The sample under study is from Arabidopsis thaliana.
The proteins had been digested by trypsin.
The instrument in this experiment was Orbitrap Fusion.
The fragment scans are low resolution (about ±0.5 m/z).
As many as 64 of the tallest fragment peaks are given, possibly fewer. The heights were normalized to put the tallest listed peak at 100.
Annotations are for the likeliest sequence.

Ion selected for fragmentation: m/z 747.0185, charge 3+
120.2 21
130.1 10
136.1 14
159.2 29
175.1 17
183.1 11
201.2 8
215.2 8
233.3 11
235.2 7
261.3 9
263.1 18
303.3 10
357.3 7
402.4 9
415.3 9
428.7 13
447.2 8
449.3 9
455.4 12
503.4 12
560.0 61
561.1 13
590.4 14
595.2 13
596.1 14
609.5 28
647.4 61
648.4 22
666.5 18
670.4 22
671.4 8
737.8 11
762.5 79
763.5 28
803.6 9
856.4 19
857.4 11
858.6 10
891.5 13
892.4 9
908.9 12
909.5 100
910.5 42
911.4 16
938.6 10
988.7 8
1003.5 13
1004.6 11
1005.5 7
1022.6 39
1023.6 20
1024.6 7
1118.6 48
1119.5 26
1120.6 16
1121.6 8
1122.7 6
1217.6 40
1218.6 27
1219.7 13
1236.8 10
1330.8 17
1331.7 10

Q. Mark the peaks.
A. immonium F at 120.2, immonium W at 159.2, y1 at 175.1, y2 at 303.3, y3 at 402.4, b7^2+ at 428.7, y8^2+ at 455.4, y4 at 503.4, b9^2+ at 560.0, y5 at 590.4, b10^2+ at 609.5, y6 at 647.4, y6 isotope at 648.4, b6 at 670.4, b6 isotope at 671.4, y7 at 762.5, y7 isotope at 763.5, b7 at 856.4, b7 isotope at 857.4, y8-H2O at 891.5, y8 at 909.5, y8 isotope at 910.5, b8 at 1003.5, y9 at 1022.6, y9 isotope at 1023.6, b9 at 1118.6, b9 isotope at 1119.5, b10 at 1217.6, b10 isotope at 1218.6, y11 at 1236.8, b11 at 1330.8, b11 isotope at 1331.7

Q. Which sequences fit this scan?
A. MHGLAC[+57.0215]WFDVLFDGSTVQR (99%)